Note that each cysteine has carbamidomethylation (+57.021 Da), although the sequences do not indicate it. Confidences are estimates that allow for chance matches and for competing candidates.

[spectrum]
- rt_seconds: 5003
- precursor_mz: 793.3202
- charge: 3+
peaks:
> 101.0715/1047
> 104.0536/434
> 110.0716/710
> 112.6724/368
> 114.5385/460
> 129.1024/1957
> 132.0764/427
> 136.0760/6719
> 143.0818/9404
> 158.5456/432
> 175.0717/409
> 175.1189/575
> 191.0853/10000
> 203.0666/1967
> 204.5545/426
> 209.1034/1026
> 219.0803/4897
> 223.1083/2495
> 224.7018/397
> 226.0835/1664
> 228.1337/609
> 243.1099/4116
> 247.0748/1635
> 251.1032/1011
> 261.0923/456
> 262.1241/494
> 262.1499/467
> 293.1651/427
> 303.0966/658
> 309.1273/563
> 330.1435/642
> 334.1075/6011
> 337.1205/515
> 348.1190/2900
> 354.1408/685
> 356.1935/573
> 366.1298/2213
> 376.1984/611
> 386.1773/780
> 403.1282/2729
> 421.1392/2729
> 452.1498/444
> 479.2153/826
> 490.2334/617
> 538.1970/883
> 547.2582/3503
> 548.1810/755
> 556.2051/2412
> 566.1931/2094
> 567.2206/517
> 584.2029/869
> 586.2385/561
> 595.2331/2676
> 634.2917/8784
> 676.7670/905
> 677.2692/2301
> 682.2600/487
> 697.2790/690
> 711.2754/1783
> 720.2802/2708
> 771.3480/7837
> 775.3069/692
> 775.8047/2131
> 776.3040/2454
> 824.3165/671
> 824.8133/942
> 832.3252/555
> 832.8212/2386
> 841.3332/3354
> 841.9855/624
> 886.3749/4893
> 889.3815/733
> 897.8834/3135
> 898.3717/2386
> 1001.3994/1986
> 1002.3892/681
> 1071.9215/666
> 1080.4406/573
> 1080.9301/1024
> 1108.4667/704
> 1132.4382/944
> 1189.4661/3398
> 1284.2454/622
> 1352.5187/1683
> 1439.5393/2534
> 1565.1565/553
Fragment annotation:
- y1 +R, 175.1189
- y2 +S, 262.1499
- y4 +GG, 376.1984
- y6 +GG, 490.2334
- y7 +G, 547.2582
- y8 +S, 634.2917
- y9 +H, 771.3480
- y9(2+), 386.1773
- y10 +N[Deamidated], 886.3749
- y11 +D, 1001.3994
- y12 +M, 1132.4382
- y13(2+) +G, 595.2331
- y14 +Y, 1352.5187
- y14(2+), 676.7670
- y15 +S, 1439.5393
- y15(2+), 720.2802
- y17(2+) +NQ, 841.3332
- y18(2+) +L, 897.8834
- y21(2+) +DSY, 1080.4406
- b2 +SM, 219.0803
- b3 +D, 334.1075
- b4 +S, 421.1392
- b5 +Y, 584.2029
- b6 +L, 697.2790
- b10, 1189.4661
- y13-H2O(2+), 586.2385
- y15-H2O(2+), 711.2754
- y16-H2O(2+), 775.3069
- y16-NH3(2+), 775.8047
- y17-H2O(2+), 832.3252
- y17-NH3(2+), 832.8212
- y21-NH3(2+), 1071.9215
- b4-H2O, 403.1282
- b5-H2O, 566.1931
- a2, 191.0853
- a5, 556.2051
- internal DS-CO, 175.0717
- internal DS, 203.0666
- internal SY-CO, 223.1083
- internal LN, 228.1337
- internal NQ, 243.1099
- internal MD, 247.0748
- internal SY, 251.1032
- internal DSY-H2O, 348.1190
- internal LNQ, 356.1935
- internal DSY, 366.1298
- internal DSYL, 479.2153
- immonium Q, 101.0715
- immonium M, 104.0536
- immonium H, 110.0716
- immonium Y, 136.0760
- y16-NH3(2+)+i, 776.3040
Interpretation: SMDSYLNQSYGMDN[Deamidated]HSGGGGGSR, probability 99%
Monoisotopic mass: 2376.9335 Da
Error: +2.2 ppm
Share of listed intensity explained: 78%
Backbone bonds with an ion: 18 of 22
Source protein: DBIRD complex subunit ZNF326 (ZNF326, Q5BKZ1)
Protein positions: 48-70
Species: Homo sapiens
Neutral mass: 2376.939 Da
Order taken from the database: S1-M2, N7-Q8

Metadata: Sample organism: Homo sapiens. The sample: material: cell line. The digesting enzyme was trypsin. Fragmentation: HCD.